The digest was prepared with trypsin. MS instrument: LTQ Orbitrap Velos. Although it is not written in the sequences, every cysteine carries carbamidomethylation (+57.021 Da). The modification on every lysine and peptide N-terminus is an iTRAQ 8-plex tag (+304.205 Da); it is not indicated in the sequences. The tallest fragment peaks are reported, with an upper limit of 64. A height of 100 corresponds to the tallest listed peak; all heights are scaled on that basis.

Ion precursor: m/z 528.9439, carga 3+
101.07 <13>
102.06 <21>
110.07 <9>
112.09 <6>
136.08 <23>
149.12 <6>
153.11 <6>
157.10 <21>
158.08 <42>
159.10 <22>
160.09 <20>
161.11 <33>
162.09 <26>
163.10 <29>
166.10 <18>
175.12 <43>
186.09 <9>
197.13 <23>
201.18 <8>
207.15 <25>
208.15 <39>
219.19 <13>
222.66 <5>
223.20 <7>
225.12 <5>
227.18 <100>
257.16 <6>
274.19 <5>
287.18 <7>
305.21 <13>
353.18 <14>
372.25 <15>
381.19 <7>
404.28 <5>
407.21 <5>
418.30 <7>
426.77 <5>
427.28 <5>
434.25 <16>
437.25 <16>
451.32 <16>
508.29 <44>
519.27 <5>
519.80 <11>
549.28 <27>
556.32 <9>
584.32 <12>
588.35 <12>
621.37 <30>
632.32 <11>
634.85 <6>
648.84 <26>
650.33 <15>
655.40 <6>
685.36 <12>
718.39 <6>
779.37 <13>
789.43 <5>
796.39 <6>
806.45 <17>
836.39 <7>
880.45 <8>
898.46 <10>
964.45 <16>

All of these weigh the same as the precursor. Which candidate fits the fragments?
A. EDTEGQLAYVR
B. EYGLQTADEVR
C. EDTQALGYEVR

Option A, EDTEGQLAYVR.

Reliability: 0.99
Assignments: 101.07 [imm Q], 102.06 [imm E], 112.09 [imm R-NH3], 136.08 [imm Y], 175.12 [y1], 257.16 [y2-NH3], 274.19 [y2], 434.25 [b1], 437.25 [y3], 508.29 [y4], 549.28 [b2], 621.37 [y5], 632.32 [b3-H2O], 650.33 [b3], 779.37 [b4], 789.43 [y7-NH3], 806.45 [y7], 836.39 [b5], 964.45 [b6]